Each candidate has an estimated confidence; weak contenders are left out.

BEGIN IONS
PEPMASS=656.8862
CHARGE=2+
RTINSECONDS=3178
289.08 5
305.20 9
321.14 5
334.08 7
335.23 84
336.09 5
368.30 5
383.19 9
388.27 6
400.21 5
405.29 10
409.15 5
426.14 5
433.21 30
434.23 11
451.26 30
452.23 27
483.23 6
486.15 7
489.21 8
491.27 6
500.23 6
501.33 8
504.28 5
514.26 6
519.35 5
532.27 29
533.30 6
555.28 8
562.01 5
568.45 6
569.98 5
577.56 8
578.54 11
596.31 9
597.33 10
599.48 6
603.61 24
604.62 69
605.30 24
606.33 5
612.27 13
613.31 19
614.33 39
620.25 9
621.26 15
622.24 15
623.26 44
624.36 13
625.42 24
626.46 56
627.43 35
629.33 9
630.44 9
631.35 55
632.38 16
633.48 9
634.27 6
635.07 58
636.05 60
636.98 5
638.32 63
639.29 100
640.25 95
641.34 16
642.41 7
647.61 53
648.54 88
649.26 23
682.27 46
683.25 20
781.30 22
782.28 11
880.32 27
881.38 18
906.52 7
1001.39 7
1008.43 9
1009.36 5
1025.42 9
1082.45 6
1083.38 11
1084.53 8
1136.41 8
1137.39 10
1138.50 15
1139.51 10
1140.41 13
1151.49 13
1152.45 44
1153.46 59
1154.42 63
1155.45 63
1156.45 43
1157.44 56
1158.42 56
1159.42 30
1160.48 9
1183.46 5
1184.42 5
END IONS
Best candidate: (+304.21)-QVVPVSSHR, fairly high, 95%
Modified residues: a TMTpro tag on the N-terminus
Error: -0.4 ppm
Explained intensity: 21%
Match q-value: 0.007
Source protein: Nuclear pore membrane glycoprotein 210 (NUP210, Q8TEM1)
Protein positions: 775-783
Neutral mass: 1311.758 Da
Order taken from the database: P4-V5
Fragment matches: b3 631.35, p-H2O++ 647.61, y6 682.27, b3-NH3 614.33, b1 433.21, b2 532.27, y8 880.32, y7 781.30, y6 M+1 683.25, b3-H2O 613.31, y8 M+1 881.38, b3 M+1 632.38, b8 1138.50, b1 M+1 434.23, y7 M+1 782.28, b8 M+1 1139.51, a1 405.29, b7 1001.39, y4 486.15, b2 M+1 533.30, b2-H2O 514.26, a2 504.28

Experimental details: In terms of species, the sample is from Homo sapiens. Photoaffinity-labeled proteins digested with trypsin (or CULT cleavage), desalted; nanoLC C18 or μPAC column, Orbitrap Fusion Lumos data-dependent acquisition with HCD/CID fragmentation. The proteins had been digested by trypsin. Recorded with CID fragmentation (instrument: Orbitrap Fusion Lumos). The fragment scans are low resolution (about ±0.5 m/z).